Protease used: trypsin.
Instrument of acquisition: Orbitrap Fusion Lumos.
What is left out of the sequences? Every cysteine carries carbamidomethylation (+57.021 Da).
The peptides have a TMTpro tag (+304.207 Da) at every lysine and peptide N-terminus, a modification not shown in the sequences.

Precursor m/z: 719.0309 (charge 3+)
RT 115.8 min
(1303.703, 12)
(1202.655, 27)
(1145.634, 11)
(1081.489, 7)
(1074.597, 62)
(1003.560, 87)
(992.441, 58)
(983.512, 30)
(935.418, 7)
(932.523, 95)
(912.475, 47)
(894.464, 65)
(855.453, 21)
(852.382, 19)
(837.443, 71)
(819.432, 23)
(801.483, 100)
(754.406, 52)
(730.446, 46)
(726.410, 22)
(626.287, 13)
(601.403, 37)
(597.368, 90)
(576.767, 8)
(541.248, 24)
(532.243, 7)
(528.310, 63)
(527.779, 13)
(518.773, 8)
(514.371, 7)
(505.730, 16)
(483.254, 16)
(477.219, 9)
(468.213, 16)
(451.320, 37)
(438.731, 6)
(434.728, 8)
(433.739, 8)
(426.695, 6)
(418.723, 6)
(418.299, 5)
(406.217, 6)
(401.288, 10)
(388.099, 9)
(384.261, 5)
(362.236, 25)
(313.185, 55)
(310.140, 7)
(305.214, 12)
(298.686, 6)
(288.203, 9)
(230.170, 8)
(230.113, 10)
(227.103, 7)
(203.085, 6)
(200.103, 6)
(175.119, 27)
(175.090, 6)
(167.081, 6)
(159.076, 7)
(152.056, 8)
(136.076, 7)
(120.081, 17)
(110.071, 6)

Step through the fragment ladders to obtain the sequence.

Neutral mass 2154.071 Da (precursor m/z 719.0309, 3+).

The y-ion series, read from the C-terminus, with a start of 19.018 (water plus a proton):
y1 175.119: +156.101 = R
y2 288.203: +113.084 = L/I
y3 401.288: +113.085 = L/I
y4 514.371: +113.083 = L/I
y5 601.403: +87.032 = S
y6 730.446: +129.043 = E
y7 801.483: +71.037 = A
y8 932.523: +131.040 = M
y9 1003.560: +71.037 = A
y10 1074.597: +71.037 = A
y11 1145.634: +71.037 = A
y12 1202.655: +57.021 = G
y13 1303.703: +101.048 = T
Mass difference, last y ion to MH+: 851.38 = a gap, left open

b series, N-terminal end first, starting from the mass of a proton (1.007):
b1 362.236: +361.229 = G with the terminal +304.21
b ion 626.287: +264.051 = a gap, left open
b ion 852.382: +226.095 = a gap that could be E + P
b ion 1081.489: +229.107 = a gap that could be Q + T

Together the steps give G[264.051][226.095]TGAAAMAESLLLR, with each open stretch written as its mass. Any L could be I.

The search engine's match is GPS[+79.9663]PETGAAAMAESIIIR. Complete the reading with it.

264.051: PS[+79.9663], 264.051 by calculation
226.095: PE, 226.095 by calculation
Whole peptide: calculated 2154.072 Da, measured 2154.071.

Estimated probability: 99%
Peak assignments: 159.076 = internal-TG | 175.090 = internal-AM-28 | 175.119 = y1 | 200.103 = internal-GAA | 203.085 = internal-AM | 227.103 = internal-PE | 230.113 = internal-TGA | 288.203 = y2 | 305.214 = tag ion | 362.236 = b1 | 384.261 = y3-17 | 401.288 = y3 | 514.371 = y4 | 528.310 = b3-98 | 601.403 = y5 | 626.287 = b3 | 730.446 = y6 | 754.406 = b5-98 | 801.483 = y7 | 852.382 = b5 | 855.453 = b6-98 | 912.475 = b7-98 | 932.523 = y8 | 935.418 = b6-18 | 983.512 = b8-98 | 992.441 = b7-18 | 1003.560 = y9 | 1074.597 = y10 | 1081.489 = b8 | 1145.634 = y11 | 1202.655 = y12 | 1303.703 = y13